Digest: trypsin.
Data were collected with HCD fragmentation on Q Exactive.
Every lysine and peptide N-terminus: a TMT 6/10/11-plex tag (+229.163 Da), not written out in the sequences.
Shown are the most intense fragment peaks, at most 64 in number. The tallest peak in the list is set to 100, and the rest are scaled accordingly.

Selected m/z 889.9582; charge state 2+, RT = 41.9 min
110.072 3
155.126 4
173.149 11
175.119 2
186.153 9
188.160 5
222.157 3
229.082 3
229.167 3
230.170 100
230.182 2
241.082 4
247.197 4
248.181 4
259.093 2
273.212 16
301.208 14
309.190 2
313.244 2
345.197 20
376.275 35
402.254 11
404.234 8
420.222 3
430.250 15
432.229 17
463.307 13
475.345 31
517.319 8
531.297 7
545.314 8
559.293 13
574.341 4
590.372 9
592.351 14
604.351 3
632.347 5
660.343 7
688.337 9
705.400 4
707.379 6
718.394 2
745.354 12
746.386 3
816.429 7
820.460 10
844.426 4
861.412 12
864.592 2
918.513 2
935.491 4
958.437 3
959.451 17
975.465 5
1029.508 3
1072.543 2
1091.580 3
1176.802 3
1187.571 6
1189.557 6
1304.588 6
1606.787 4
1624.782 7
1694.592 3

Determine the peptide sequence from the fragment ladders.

The neutral mass of the precursor (m/z 889.9582, 2+) is 1777.902 Da.

y-ion ladder, read starting at the C-terminus, from H2O plus a proton (19.018):
y1 376.275: +357.257 = K(+229.16)
y2 475.345: +99.070 = V
y3 590.372: +115.027 = D
y4 705.400: +115.028 = D
y6 918.513: +213.113 = a gap, perhaps G + R, or N + V
From the final y ion to the full peptide (MH+): 860.40 = a gap (residues unknown)

b ladder, starting at 1.007 for a proton, read from the N-terminus:
b1 345.197: +344.190 = D with the terminal +229.16
b2 432.229: +87.032 = S
b3 545.314: +113.085 = L/I
b4 632.347: +87.033 = S
b5 746.386: +114.039 = N
b6 861.412: +115.026 = D
b7 975.465: +114.053 = N
b9 1189.557: +214.092 = a gap, perhaps D + V
b10 1304.588: +115.031 = D
From the last b ion to the whole peptide (MH+ - H2O): 456.31 = a gap, perhaps K(+229.16) + V

Joining the ladders at b 975.465 and y 705.400: 99.05 = V

DSLSNDNVDDVK matches; calculated mass 1777.910 Da. The ladders do not distinguish L from I.

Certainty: 0.90
Fragment ions:
- cleaved tag, 230.170
- b1, 345.197
- y1, 376.275
- a2, 404.234
- b2, 432.229
- y2, 475.345
- a3, 517.319
- b3, 545.314
- y3, 590.372
- a4, 604.351
- b4, 632.347
- y4, 705.400
- a5, 718.394
- b5, 746.386
- b6, 861.412
- y6, 918.513
- b7-NH3, 958.437
- b7, 975.465
- b9, 1189.557
- b10, 1304.588